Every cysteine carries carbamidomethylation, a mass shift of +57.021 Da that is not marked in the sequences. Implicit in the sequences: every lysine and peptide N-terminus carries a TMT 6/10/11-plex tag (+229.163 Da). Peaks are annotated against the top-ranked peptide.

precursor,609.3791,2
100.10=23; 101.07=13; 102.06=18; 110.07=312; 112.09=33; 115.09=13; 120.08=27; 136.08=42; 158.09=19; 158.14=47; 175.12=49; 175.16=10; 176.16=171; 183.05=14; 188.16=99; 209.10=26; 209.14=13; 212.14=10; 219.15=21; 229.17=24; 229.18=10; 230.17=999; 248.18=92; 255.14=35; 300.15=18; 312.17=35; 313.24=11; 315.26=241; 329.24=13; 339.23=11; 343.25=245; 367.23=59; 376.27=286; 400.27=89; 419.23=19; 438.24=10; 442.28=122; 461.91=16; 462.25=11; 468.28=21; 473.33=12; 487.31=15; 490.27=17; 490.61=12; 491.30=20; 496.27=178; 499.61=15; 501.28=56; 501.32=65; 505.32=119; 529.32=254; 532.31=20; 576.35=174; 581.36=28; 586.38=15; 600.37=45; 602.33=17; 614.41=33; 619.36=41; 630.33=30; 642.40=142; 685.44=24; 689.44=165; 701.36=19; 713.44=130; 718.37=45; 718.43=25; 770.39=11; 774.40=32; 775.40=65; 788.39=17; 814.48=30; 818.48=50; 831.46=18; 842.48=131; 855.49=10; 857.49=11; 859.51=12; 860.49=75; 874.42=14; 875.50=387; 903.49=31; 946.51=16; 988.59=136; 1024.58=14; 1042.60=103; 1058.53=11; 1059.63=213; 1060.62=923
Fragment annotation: [(376.27, "y1 +K"), (505.32, "y2 +E"), (576.35, "y3 +A"), (689.44, "y4 +L"), (818.48, "y5 +E"), (875.50, "y6 +G"), (343.25, "b1 +I"), (400.27, "b2 +G"), (529.32, "b3 +E"), (642.40, "b4 +L"), (713.44, "b5 +A"), (842.48, "b6 +E"), (487.31, "y2-H2O"), (857.49, "y6-H2O"), (315.26, "a1"), (501.32, "a3"), (614.41, "a4"), (685.44, "a5"), (814.48, "a6"), (600.37, "precursor-H2O²⁺"), (300.15, "internal-GEL"), (102.06, "Imm-E"), (230.17, "tag ion")]
Likeliest peptide: IGELAEK
P(correct): 99%
Not ruled out: none found
Mods: only the fixed ones
Formula: C49[13C]8H98N10[15N]2O16
Calculated mass: 1216.7433 Da
Bonds covered: 6 of 6
Species: Nematostella vectensis
Observed mass: 1216.744 Da
Order taken from the database: none

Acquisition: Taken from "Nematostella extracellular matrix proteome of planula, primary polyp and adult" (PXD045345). The biological source of the sample is Nematostella vectensis. Experimental condition: material: decellularized mesoglea (extracellular matrix). Proteolytic enzyme: trypsin. Data acquired on Q Exactive.